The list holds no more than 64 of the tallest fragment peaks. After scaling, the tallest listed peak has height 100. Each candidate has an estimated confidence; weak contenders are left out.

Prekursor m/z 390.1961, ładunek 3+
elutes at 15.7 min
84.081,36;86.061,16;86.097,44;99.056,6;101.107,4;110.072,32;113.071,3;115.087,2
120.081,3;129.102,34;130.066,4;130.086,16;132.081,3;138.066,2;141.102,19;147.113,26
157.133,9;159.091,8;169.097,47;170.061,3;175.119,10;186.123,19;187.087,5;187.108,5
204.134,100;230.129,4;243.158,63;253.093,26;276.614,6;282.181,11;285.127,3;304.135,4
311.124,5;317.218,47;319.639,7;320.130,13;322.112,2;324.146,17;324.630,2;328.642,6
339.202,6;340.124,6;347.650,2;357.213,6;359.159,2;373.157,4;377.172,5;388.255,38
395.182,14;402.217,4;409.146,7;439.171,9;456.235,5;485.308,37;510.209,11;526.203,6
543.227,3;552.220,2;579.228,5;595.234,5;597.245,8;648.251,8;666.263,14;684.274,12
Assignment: AWHDSSPAIGK
Certainty: 99%
Modified residues: none; Elemental formula: C52H77N15O16; Error: -0.7 ppm; Intensity explained: 83%; Protein: Alkyl hydroperoxide reductase C (CCNA_03012, A0A0H3CDP2); Residues whose order the peaks leave open: A1-W2
Fragment ions: 147.11 = y1+, 204.13 = y2+, 317.22 = y3+, 388.26 = y4+, 485.31 = y5+, 243.16 = y5++, 456.24 = y9++, 395.18 = b3+, 510.21 = b4+, 597.25 = b5+, 684.27 = b6+, 129.10 = y1-H2O+, 130.09 = y1-NH3+, 186.12 = y2-H2O+, 187.11 = y2-NH3+, 377.17 = b3-H2O+, 579.23 = b5-H2O+, 666.26 = b6-H2O+, 230.13 = a2+, 141.10 = internal PA-CO, 169.10 = internal PA, 253.09 = internal HD, 282.18 = internal PAI, 322.11 = internal HDS-H2O, 324.15 = internal WH, 339.20 = internal PAIG, 340.12 = internal HDS, 439.17 = internal WHD, 526.20 = internal WHDS, 84.08 = immonium K-NH3, 86.10 = immonium L/I, 101.11 = immonium K, 110.07 = immonium H, 159.09 = immonium W

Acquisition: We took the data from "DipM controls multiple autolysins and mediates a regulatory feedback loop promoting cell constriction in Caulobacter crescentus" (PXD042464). Origin (species): Caulobacter vibrioides. Recorded for this sample: strain: NA1000 derivative; material: cells; extract: anti-FLAG co-immunoprecipitation after formaldehyde crosslinking. The protease here was trypsin. Which instrument and fragmentation? Q Exactive Plus and HCD.